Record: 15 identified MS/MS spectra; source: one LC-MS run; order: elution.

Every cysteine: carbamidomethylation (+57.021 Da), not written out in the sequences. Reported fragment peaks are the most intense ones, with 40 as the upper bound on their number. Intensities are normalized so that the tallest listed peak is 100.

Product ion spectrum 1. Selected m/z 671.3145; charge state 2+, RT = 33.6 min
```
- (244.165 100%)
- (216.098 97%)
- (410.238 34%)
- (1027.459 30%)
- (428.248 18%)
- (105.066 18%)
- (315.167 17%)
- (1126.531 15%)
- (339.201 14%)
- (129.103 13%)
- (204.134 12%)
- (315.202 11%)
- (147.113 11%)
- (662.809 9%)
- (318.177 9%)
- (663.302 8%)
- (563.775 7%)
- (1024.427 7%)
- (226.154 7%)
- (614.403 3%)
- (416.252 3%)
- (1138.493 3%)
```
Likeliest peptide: SQVTCRYENGK, firm
Matched intensity: 48% | Bonds covered: 5 of 10 | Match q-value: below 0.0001 | From protein: S-adenosylmethionine synthase (metK, Q88D60) | Order not shown by the fragments: S1-Q2, T4-E8
Fragment matches: 129.103 is y1-H2O, 147.113 is y1, 204.134 is y2, 216.098 is b2, 315.167 is b3, 318.177 is y3, 563.775 is y9(2+), 1027.459 is y8, 1126.531 is y9, 1138.493 is b9

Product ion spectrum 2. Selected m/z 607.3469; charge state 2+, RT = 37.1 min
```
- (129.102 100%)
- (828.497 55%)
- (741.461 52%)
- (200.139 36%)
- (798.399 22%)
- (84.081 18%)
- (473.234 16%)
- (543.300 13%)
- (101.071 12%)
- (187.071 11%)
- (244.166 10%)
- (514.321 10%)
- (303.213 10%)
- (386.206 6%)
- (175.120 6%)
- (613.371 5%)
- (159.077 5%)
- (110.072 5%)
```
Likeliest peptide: GEAKSPLIDRK, good
Matched intensity: 81% | Bonds covered: 4 of 10 | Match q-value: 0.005 | From protein: Aconitate hydratase B (acnB, Q88KF1) | Order not shown by the fragments: G1-E2, A3-K4, P6-D9, R10-K11
Fragment matches: 84.081 is K-NH3 immonium, 129.102 is y1-H2O, 159.077 is a2, 187.071 is b2, 200.139 is AK internal, 303.213 is y2, 386.206 is b4, 473.234 is b5, 514.321 is y9(2+), 741.461 is y6, 828.497 is y7

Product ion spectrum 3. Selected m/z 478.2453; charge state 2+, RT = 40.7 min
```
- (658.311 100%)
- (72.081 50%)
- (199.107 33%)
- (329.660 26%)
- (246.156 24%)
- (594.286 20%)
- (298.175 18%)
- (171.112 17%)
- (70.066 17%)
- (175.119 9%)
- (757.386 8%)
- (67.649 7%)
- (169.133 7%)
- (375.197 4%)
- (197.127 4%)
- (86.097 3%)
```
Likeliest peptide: TPVPADAER, firm
Matched intensity: 84% | Bonds covered: 4 of 8 | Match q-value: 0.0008 | From protein: Acetyltransferase, GNAT family (PP_2583, Q88JR6) | Order not shown by the fragments: T1-P2, P4-D6, A7-E8
Fragment matches: 70.066 is P immonium, 72.081 is V immonium, 169.133 is PV-CO internal, 171.112 is a2, 175.119 is y1, 197.127 is PV internal, 199.107 is b2, 298.175 is b3, 329.660 is y6(2+), 375.197 is y3, 658.311 is y6, 757.386 is y7

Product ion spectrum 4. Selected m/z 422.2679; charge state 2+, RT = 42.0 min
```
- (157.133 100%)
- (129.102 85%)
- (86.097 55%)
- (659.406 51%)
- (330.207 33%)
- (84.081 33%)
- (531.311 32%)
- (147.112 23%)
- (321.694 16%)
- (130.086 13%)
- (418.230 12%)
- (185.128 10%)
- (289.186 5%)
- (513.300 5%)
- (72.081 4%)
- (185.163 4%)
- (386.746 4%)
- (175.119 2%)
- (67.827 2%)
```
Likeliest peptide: AIKIEAAK, firm
Matched intensity: 98% | Bonds covered: 6 of 7 | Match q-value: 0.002 | From protein: DNA-binding protein HU-beta (hupB, Q88KI7) | Order not shown by the fragments: none
Fragment matches: 84.081 is K-NH3 immonium, 86.097 is L/I immonium, 129.102 is y1-H2O, 130.086 is y1-NH3, 147.112 is y1, 157.133 is a2, 185.128 is b2, 289.186 is y3, 321.694 is y6-NH3(2+), 330.207 is y6(2+), 386.746 is y7(2+), 418.230 is y4, 513.300 is y5-H2O, 531.311 is y5, 659.406 is y6

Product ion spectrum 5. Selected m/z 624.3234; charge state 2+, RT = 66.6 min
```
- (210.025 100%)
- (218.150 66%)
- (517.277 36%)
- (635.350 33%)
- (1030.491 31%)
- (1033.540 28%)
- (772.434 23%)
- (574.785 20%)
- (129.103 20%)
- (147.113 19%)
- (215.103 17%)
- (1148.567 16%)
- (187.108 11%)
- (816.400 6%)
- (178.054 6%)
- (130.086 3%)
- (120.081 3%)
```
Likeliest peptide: VDGGFSVRPDAK, good
Matched intensity: 67% | Bonds covered: 5 of 11 | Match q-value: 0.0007 | From protein: Methyl-accepting chemotaxis protein McpG (mcpG, Q88N45) | Order not shown by the fragments: G3-F5, S6-D10
Fragment matches: 120.081 is F immonium, 129.103 is y1-H2O, 130.086 is y1-NH3, 147.113 is y1, 187.108 is a2, 215.103 is b2, 218.150 is y2, 517.277 is y10(2+), 574.785 is y11(2+), 772.434 is y7, 1030.491 is b10, 1033.540 is y10, 1148.567 is y11

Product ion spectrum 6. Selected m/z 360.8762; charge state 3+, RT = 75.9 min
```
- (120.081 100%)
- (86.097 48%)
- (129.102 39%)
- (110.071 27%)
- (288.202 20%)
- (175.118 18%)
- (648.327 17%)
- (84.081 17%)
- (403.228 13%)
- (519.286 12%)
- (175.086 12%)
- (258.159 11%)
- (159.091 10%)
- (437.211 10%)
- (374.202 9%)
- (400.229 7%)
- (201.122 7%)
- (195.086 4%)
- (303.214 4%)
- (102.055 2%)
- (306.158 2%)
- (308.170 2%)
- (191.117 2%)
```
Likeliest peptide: HGIELKDLR, firm
Matched intensity: 41% | Bonds covered: 6 of 8 | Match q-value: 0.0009 | From protein: Ornithine carbamoyltransferase (argF, Q88NX4) | Order not shown by the fragments: H1-G2, L5-K6
Fragment matches: 84.081 is K-NH3 immonium, 86.097 is L/I immonium, 102.055 is E immonium, 110.071 is H immonium, 175.118 is y1, 195.086 is b2, 288.202 is y2, 308.170 is b3, 403.228 is y3, 437.211 is b4

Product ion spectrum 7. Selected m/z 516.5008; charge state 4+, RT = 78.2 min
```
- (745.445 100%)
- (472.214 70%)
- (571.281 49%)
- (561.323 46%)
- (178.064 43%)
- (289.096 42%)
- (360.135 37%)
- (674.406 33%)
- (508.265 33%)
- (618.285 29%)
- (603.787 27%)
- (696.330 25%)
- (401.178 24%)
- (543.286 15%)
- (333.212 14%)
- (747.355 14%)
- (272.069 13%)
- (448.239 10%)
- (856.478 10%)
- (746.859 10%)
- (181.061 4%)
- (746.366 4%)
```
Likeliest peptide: RDEAVTGQSEMLKAEENR, good
Matched intensity: 41% | Bonds covered: 7 of 17 | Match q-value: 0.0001 | From protein: Small ribosomal subunit protein bS6 (rpsF, Q88DE8) | Order not shown by the fragments: R1-E3, G7-Q8, S9-L12, A14-R18
Fragment matches: 401.178 is b3, 472.214 is b4, 543.286 is a5, 571.281 is b5, 603.787 is y10(2+), 618.285 is y5, 696.330 is y12(2+), 746.366 is y6, 746.859 is y13(2+), 747.355 is y13(2+) iso1
Likely co-fragmented peptide: CQAIIDSVK (2+, m/z 517.27): 289.096 is b2, 333.212 is y3, 360.135 is b3, 448.239 is y4, 561.323 is y5, 674.406 is y6, 745.445 is y7

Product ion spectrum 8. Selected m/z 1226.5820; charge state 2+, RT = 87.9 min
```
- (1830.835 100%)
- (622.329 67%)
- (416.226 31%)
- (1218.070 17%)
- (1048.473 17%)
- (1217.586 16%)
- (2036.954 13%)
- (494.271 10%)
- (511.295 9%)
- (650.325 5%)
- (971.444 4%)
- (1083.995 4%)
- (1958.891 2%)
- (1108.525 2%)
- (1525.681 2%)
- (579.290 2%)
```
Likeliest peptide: TALAHQPHACGTVGCLQAYPGSR, good
Matched intensity: 97% | Bonds covered: 9 of 22 | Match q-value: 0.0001 | From protein: N-carbamoyl-beta-alanine amidohydrolase/allantoine amidohydrolase 2 (hyuC, Q88FQ3) | Order not shown by the fragments: T1-L3, P7-A9, C10-V13, G14-Q17, P20-R23
Fragment matches: 416.226 is y4, 494.271 is b5, 579.290 is y5, 622.329 is b6, 650.325 is y6, 971.444 is y18-NH3(2+), 1048.473 is y19(2+), 1083.995 is y20(2+), 1108.525 is y10, 1217.586 is precursor-H2O(2+), 1218.070 is precursor-NH3(2+), 1525.681 is y14, 1830.835 is y17, 1958.891 is y18, 2036.954 is b19

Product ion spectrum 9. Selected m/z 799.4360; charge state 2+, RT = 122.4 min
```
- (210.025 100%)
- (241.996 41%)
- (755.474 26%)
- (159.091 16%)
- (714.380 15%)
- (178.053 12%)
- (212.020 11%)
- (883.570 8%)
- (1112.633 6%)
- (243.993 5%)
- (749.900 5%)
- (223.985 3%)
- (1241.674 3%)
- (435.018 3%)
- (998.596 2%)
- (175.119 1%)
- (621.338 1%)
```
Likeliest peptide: VAWENDKPTVVALR, firm
Matched intensity: 32% | Bonds covered: 8 of 13 | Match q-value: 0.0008 | From protein: DNA-directed RNA polymerase subunit omega (rpoZ, Q88C82) | Order not shown by the fragments: P8-L13
Fragment matches: 159.091 is W immonium, 175.119 is y1, 621.338 is y11(2+), 714.380 is y12(2+), 749.900 is y13(2+), 755.474 is y7, 883.570 is y8, 998.596 is y9, 1112.633 is y10, 1241.674 is y11

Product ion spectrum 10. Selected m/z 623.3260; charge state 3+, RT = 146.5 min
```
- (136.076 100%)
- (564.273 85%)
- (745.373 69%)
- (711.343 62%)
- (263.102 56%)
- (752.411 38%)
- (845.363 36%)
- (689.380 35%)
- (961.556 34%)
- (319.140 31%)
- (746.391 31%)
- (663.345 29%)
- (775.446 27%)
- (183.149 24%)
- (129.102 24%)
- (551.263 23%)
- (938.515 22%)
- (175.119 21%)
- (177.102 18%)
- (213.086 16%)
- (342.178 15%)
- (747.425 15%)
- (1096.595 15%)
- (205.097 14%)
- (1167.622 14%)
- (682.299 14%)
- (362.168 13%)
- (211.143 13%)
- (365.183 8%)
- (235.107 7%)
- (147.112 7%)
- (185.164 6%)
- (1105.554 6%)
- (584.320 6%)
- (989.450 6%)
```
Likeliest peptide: FDVEPLASASVAQVHAAR, good
Matched intensity: 24% | Bonds covered: 8 of 17 | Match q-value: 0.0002 | From protein: Probable protein kinase UbiB (ubiB, A5WA47) | Order not shown by the fragments: F1-D2, P5-L6, S8-A9, S10-V11, A12-A17
Fragment matches: 175.119 is y1, 235.107 is a2, 263.102 is b2, 362.168 is b3, 584.320 is y12(2+), 689.380 is y14(2+), 752.411 is y7, 938.515 is y9, 1096.595 is y11, 1167.622 is y12

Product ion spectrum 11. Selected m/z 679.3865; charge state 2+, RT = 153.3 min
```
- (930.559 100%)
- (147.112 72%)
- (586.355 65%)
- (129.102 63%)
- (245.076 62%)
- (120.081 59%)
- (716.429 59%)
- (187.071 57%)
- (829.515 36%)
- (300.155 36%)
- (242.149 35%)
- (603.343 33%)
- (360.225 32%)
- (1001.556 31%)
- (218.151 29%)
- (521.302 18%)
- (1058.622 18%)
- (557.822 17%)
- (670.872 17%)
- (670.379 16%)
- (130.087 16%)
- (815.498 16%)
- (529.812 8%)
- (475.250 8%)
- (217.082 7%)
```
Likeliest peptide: GELQTLIKDAAAK, firm
Matched intensity: 79% | Bonds covered: 10 of 12 | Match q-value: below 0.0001 | From protein: Glutaredoxin (grxD, Q88NX2) | Order not shown by the fragments: G1-E2
Fragment matches: 129.102 is y1-H2O, 130.087 is y1-NH3, 147.112 is y1, 187.071 is b2, 218.151 is y2, 242.149 is LQ internal, 300.155 is b3, 360.225 is y4, 475.250 is y5, 521.302 is y10-NH3(2+), 529.812 is y10(2+), 586.355 is y11(2+), 603.343 is y6, 670.379 is precursor-H2O(2+), 670.872 is precursor-NH3(2+), 716.429 is y7, 829.515 is y8, 930.559 is y9, 1058.622 is y10

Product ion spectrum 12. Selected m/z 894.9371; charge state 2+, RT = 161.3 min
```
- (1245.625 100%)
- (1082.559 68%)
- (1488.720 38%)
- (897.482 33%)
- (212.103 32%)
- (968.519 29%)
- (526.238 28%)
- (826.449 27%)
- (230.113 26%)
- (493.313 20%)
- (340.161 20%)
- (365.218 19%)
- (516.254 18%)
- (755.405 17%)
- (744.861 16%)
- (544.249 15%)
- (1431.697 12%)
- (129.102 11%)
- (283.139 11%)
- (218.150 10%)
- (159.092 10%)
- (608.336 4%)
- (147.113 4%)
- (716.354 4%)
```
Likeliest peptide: AGTAGWYNAAAFDKFAK, firm
Matched intensity: 100% | Bonds covered: 14 of 16 | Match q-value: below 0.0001 | From protein: Enoyl-[acyl-carrier-protein] reductase [NADH] (fabV, Q88E33) | Order not shown by the fragments: A1-T3
Fragment matches: 129.102 is y1-H2O, 147.113 is y1, 159.092 is W immonium, 212.103 is b3-H2O, 218.150 is y2, 230.113 is b3, 283.139 is b4-H2O, 340.161 is b5-H2O, 365.218 is y3, 493.313 is y4, 516.254 is a6, 526.238 is b6-H2O, 544.249 is b6, 608.336 is y5, 716.354 is y12(2+), 744.861 is y13(2+), 755.405 is y6, 826.449 is y7, 897.482 is y8, 968.519 is y9, 1082.559 is y10, 1245.625 is y11, 1431.697 is y12, 1488.720 is y13

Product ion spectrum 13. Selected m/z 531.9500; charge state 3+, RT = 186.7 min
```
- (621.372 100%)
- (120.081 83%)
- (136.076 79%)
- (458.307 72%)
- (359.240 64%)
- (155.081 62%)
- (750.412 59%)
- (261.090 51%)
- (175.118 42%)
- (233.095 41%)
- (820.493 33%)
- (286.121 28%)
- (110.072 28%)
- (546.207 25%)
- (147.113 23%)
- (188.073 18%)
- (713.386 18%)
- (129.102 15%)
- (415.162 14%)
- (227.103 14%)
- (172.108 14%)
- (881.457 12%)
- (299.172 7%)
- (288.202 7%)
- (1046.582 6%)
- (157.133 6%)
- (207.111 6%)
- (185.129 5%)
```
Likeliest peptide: QGIITAEMEYVAIR, firm
Matched intensity: 60% | Bonds covered: 8 of 13 | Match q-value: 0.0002 | From protein: Phosphomethylpyrimidine synthase (thiC, Q88DA5) | Order not shown by the fragments: Q1-I3, I4-E7
Fragment matches: 136.076 is Y immonium, 157.133 is AI-CO internal, 175.118 is y1, 185.129 is AI internal, 233.095 is EM-CO internal, 261.090 is EM internal, 288.202 is y2, 299.172 is b3, 359.240 is y3, 458.307 is y4, 621.372 is y5, 713.386 is b7, 750.412 is y6, 881.457 is y7

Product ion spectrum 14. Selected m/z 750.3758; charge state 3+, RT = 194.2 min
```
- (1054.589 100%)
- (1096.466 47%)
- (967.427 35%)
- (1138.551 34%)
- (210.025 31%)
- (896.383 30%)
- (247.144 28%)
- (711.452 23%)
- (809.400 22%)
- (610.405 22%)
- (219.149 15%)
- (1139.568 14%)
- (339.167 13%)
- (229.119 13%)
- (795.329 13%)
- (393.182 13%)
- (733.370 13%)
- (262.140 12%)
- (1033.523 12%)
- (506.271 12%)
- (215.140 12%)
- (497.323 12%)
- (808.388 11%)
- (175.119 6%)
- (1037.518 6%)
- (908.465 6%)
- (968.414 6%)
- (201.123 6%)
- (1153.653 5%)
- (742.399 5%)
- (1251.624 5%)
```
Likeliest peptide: RLVQLTLDDVEATCELMDK, firm
Matched intensity: 61% | Bonds covered: 11 of 18 | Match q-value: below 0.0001 | From protein: DNA topoisomerase 4 subunit B (parE, Q88DB2) | Order not shown by the fragments: R1-Q4, L7-D9, C14-E15, D18-K19
Fragment matches: 201.123 is LD-CO internal, 215.140 is LT internal, 229.119 is LD internal, 262.140 is y2, 393.182 is y3, 497.323 is b4, 506.271 is y4, 610.405 is b5, 711.452 is b6, 795.329 is y6, 896.383 is y7, 967.427 is y8, 1054.589 is b9, 1096.466 is y9, 1153.653 is b10

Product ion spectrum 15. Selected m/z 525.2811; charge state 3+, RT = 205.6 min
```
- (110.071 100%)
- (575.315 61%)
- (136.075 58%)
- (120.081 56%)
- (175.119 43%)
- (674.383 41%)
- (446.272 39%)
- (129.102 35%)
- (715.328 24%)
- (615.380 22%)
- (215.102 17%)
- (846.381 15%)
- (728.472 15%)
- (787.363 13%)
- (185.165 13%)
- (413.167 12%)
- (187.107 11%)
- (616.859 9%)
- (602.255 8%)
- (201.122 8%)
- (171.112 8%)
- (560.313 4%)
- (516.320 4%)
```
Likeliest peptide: DRSENLMIVDLLR, firm
Matched intensity: 21% | Bonds covered: 6 of 12 | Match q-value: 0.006 | From protein: aminodeoxychorismate synthase (pabB, Q88KG1) | Order not shown by the fragments: D1-N5, D10-L12
Fragment matches: 175.119 is y1, 516.320 is y4, 602.255 is b5, 615.380 is y5, 715.328 is b6, 728.472 is y6, 846.381 is b7

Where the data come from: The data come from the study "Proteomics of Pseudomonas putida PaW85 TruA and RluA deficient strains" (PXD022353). Sampled organism(s): Pseudomonas putida KT2440. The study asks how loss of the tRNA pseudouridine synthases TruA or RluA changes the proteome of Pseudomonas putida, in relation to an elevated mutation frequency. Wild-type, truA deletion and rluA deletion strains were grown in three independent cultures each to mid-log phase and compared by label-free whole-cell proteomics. Sample conditions: strain: PaW85 (KT2440 isogenic); material: whole cells; genotype: wild type; medium: M9 glucose + casamino acids; time: mid-log phase. Digestion of the proteins employed trypsin. Instrument used: LTQ Orbitrap XL.